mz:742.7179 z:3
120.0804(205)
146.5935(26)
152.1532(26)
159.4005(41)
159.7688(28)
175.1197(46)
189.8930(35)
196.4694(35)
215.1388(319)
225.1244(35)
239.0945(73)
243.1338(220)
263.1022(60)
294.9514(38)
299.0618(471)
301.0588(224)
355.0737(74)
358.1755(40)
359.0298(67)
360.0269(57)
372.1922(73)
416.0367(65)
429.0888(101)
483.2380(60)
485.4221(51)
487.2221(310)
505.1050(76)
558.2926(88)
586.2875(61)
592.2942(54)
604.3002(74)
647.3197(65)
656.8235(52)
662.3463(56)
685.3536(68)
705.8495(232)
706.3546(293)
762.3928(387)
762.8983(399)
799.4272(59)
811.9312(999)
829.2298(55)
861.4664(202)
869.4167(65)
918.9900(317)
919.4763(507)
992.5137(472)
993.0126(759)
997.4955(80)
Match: Q[Deamidated]LFDVVIVQADKPSFFTDR
Reliability: 0.99
Mods: deamidation on Q1
Molecular formula: C103H156N24O31
Monoisotopic mass: 2225.1368 Da
Error: -2.2 ppm
Intensity explained: 71%
Taxon: Homo sapiens
Precursor neutral mass: 2225.132 Da
Order taken from the database: Q1-L2, V8-Q9, A10-D11, P13-D18
Ions assigned: 175.1197 y1+, 869.4167 y7+, 997.4955 y8+, 592.2942 y10++, 705.8495 y12++, 762.3928 y13++, 811.9312 y14++, 861.4664 y15++, 918.9900 y16++, 992.5137 y17++, 243.1338 b2+, 604.3002 b5+, 647.3197 y11-H2O++, 225.1244 b2-H2O+, 372.1922 b3-H2O+, 487.2221 b4-H2O+, 586.2875 b5-H2O+, 685.3536 b6-H2O+, 799.4272 b7-NH3+, 762.8983 b14-NH3++, 215.1388 a2+, 263.1022 internal-FD, 120.0804 Imm-F, 706.3546 y12++ isotope, 993.0126 y17++ isotope

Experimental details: The sample originates from Homo sapiens. Digest: trypsin. The peptide ions were fragmented by HCD.